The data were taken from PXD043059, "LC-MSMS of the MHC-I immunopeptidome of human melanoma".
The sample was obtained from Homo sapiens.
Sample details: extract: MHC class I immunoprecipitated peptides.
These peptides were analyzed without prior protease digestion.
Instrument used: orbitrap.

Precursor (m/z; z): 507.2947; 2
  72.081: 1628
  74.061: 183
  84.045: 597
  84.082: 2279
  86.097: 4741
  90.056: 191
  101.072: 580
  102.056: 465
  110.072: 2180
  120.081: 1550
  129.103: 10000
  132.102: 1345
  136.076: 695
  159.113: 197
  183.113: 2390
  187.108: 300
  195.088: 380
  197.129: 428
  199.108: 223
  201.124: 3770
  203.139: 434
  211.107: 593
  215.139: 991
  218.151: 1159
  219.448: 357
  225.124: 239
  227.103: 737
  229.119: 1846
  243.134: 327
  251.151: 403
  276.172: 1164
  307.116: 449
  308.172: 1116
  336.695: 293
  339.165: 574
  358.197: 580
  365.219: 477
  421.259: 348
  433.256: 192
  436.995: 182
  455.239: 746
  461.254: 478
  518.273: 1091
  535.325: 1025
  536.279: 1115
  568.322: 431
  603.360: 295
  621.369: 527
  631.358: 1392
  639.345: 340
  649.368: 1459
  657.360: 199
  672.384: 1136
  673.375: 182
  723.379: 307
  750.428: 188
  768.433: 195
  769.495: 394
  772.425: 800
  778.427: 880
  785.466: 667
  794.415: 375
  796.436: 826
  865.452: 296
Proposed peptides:
#1 EVIHGIFKA | high, 99%
Mods: none | Calculated monoisotopic mass: 1012.5706 Da | Share of listed intensity explained: 59% | Cleavages seen: 7 of 8 | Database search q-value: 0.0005 | Protein: Transportin-3 (TNPO3, Q9Y5L0) | Organism: Homo sapiens | Residues the ladder does not order: E1-V2
Interpreted peaks: 90.06 y1; 218.15 y2; 365.22 y3; 535.33 y5; 672.38 y6; 336.70 y6++; 785.47 y7; 229.12 b2; 536.28 b5; 649.37 b6; 796.44 b7; 211.11 b2-H2O; 461.25 b4-H2O; 518.27 b5-H2O; 631.36 b6-H2O; 778.43 b7-H2O; 102.06 a1; 201.12 a2; 621.37 a6; 195.09 internal HG; 251.15 internal IH; 276.17 internal FK; 308.17 internal IHG; 421.26 internal IHGI; 455.24 internal HGIF; 72.08 immonium V; 84.05 immonium E-H2O; 84.08 immonium K-NH3; 86.10 immonium L/I; 110.07 immonium H; 120.08 immonium F